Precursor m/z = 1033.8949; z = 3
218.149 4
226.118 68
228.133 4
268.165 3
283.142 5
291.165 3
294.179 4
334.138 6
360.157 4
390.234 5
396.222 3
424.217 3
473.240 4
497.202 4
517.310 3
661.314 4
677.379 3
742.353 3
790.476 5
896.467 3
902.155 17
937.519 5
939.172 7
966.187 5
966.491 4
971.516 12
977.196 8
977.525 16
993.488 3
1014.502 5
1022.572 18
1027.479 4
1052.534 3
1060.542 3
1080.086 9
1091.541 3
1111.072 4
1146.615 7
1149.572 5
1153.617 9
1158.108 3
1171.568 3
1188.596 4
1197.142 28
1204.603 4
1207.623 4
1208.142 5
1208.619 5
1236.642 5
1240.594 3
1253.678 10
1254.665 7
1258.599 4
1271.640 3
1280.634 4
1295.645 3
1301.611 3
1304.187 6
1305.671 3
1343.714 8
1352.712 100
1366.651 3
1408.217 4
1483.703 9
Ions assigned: int(PQ) 226.12, b3 268.17, y3 291.17, y4 390.23, b4 396.22, int(PQPT) 424.22, int(PTISFD) 661.31, y7 677.38, y8 790.48, y17 2+ 937.52, y27 3+ 977.20, y27 3+ iso1 977.53, y19 2+ 1022.57, y20 2+ 1080.09, b21-H2O 2+ 1146.62, y21 2+ 1153.62, y22 2+ 1197.14, b12-H2O 1208.62, y23 2+ 1253.68, y24 2+ 1304.19, y25-H2O 2+ 1343.71, y25 2+ 1352.71
Leading candidate: GLPQPTISFDGIYANVRMVHILTSVVGSK [90%]
Molecular formula: C140H227N37O40S
Share of listed intensity explained: 63%
Bonds covered: 14 of 28
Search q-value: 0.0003
Source protein: Ataxin-2 (Atxn2, O70305)
Position in protein: 221-249
Measured neutral mass: 3098.663 Da
Residues whose order the peaks leave open: G1-L2, G11-I12, Y13-I21, T23-V25, G27-K29

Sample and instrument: Sample source (organism): Mus musculus. Sample details: strain: NRAS-mutated mouse melanoma cells; material: cultured melanoma cells; medium: HAM F-12 with 10% fetal bovine serum; extract: anti-ARAF immunoprecipitation, on-bead tryptic digest. Cleavage enzyme: trypsin. The spectra come from Q Exactive HF-X, and fragmentation was by HCD.